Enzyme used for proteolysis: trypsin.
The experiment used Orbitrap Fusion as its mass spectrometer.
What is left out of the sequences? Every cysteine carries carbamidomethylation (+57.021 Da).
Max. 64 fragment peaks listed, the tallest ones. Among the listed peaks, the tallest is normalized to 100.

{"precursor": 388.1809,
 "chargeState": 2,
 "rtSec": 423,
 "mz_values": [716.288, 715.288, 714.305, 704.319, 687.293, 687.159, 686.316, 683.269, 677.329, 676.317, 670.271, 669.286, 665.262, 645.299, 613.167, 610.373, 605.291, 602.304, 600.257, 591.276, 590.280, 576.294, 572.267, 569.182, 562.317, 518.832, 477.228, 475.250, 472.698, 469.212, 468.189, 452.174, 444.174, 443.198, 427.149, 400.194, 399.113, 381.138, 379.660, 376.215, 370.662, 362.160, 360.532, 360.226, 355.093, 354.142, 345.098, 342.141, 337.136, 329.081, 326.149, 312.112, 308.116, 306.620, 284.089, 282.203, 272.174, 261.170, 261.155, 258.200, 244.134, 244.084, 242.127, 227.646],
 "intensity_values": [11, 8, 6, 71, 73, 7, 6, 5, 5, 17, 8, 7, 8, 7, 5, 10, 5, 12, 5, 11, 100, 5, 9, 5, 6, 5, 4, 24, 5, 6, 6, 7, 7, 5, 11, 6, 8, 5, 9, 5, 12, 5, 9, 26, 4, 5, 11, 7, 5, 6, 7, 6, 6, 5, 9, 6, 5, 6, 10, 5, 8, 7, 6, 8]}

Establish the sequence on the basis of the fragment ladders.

Precursor (2+) at m/z 388.1809: neutral mass 774.347 Da.

From the C-terminus, the y series, with water plus one proton (19.018) as its origin:
y2 261.155: +242.137 = tentatively E + L/I, or K + N, order unknown
y3 360.226: +99.071 = V
y4 475.250: +115.024 = D
y5 590.280: +115.030 = D
y6 704.319: +114.039 = N
Going from the last y ion to the whole peptide (MH+): 71.04 = A

Sequence with mass gaps: ANDDV[242.137].

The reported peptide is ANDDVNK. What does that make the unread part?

The gap of 242.137 is NK, calculated 242.138.
Whole peptide: calculated 774.351 Da, measured 774.347.

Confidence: 0.99
Marked peaks: 261.155 -> y2 | 360.226 -> y3 | 475.250 -> y4 | 590.280 -> y5 | 704.319 -> y6 | 572.267 -> y5-18 | 686.316 -> y6-18 | 687.293 -> y6-17 | 284.089 -> b3-17 | 399.113 -> b4-17 | 444.174 -> NDDV internal